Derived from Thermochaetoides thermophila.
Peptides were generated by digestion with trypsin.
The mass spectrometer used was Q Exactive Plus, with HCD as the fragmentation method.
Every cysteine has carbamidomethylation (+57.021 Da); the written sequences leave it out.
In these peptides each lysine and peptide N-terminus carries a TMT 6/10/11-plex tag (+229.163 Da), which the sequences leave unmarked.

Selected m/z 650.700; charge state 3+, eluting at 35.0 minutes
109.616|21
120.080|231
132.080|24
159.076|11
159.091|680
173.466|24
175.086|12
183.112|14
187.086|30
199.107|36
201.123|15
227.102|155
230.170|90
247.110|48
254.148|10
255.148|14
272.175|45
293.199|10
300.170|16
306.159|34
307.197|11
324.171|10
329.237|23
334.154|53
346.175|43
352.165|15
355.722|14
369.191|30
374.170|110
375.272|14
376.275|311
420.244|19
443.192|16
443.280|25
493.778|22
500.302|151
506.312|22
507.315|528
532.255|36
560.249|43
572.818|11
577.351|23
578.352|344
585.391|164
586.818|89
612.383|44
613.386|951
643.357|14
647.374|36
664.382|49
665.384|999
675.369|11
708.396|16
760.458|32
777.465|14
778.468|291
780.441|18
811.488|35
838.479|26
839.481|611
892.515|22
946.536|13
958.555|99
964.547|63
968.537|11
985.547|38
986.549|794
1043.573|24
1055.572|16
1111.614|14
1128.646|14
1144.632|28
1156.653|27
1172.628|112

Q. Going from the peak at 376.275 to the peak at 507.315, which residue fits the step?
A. The residue matching the gap of 131.040 is methionine (M), residue mass 131.040.

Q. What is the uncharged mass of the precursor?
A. Neutral mass = 3 × (m/z − 1.00728) = 1949.078 Da.

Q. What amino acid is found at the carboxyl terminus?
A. Lysine [K].

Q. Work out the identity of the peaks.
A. y1 +K at 376.275, y2 +M at 507.315, y3 +A at 578.352, y4 +S at 665.384, y5 +L at 778.468, y6 +W at 964.547, y7 +F at 1111.614, b1 +V at 329.237, b2 +N at 443.280, b3 +G at 500.302, b4 +I at 613.386, b6 +PE at 839.481, b7 +F at 986.549, b8 +W at 1172.628, y4-H2O at 647.374, y5-H2O at 760.458, y6-H2O at 946.536, b7-H2O at 968.537, a4 at 585.391, a6 at 811.488, a7 at 958.555, a8 at 1144.632, internal SA at 159.076, internal LS-H2O at 183.112, internal PE-CO at 199.107, internal LS at 201.123, internal PE at 227.102, internal WL-CO at 272.175, internal WL at 300.170, internal FW-CO at 306.159, internal FW at 334.154, internal PEF at 374.170, internal PEFW at 560.249, Imm-F at 120.080, Imm-W at 159.091, tag ion at 230.170

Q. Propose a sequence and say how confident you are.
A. VNGIPEFWLSAMK [0.99]

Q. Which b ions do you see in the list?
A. b1, b2, b3, b4, b6, b7 and b8.

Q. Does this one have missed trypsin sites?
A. No.

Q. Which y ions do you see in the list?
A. y1, y2, y3, y4, y5, y6 and y7.

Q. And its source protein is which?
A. Putative nucleosome assembly protein (CTHT_0028090, G0S7G8, Chaetomium thermophilum), residues 177 to 189.